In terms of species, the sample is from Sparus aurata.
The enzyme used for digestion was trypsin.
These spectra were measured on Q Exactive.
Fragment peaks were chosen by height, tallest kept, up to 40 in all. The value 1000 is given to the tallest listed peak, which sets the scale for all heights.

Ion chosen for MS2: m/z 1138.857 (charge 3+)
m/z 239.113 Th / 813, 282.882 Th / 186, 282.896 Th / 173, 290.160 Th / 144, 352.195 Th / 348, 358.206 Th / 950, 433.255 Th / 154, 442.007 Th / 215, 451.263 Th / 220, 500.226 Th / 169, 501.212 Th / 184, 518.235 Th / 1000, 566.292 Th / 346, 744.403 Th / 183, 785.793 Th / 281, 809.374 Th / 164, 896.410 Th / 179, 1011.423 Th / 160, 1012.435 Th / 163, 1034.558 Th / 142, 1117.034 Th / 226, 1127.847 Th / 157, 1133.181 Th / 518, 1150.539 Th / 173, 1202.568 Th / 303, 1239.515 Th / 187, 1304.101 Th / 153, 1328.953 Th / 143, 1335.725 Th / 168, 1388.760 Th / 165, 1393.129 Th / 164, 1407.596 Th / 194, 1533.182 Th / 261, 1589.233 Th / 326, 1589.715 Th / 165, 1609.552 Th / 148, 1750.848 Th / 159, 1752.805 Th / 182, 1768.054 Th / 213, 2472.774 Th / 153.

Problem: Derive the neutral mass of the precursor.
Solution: The calculation (m/z − 1.00728) × 3 returns 3413.549 Da.

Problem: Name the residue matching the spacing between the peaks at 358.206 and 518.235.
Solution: Gap of 160.029 observed, consistent with residue mass 160.031 for cysteine (C) with carbamidomethylation.

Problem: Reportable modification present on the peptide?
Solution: Reportable modification: yes; deamidation on N9 and carbamidomethylation on C28.

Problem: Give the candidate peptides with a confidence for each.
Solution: HTIVDENSN(deam)GNGPAWASGVNKDDYQLIC(cam)PNK
ID confidence: 0.95

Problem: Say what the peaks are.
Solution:
* 518.235 = y4
* 358.206 = y3
* 239.113 = b2
* 1133.181 = precursor-NH3(3+)
* 352.195 = b3
* 566.292 = b5
* 1202.568 = y22(2+)
* 1117.034 = y20(2+)
* 451.263 = b4
* 1407.596 = b14
* 1239.515 = b12
* 501.212 = y4-NH3
* 744.403 = y6
* 896.410 = b8
* 1150.539 = y9
* 500.226 = y4-H2O
* 809.374 = b7
* 1012.435 = b9+i
* 1011.423 = b9
* 1750.848 = y15
* 433.255 = b4-H2O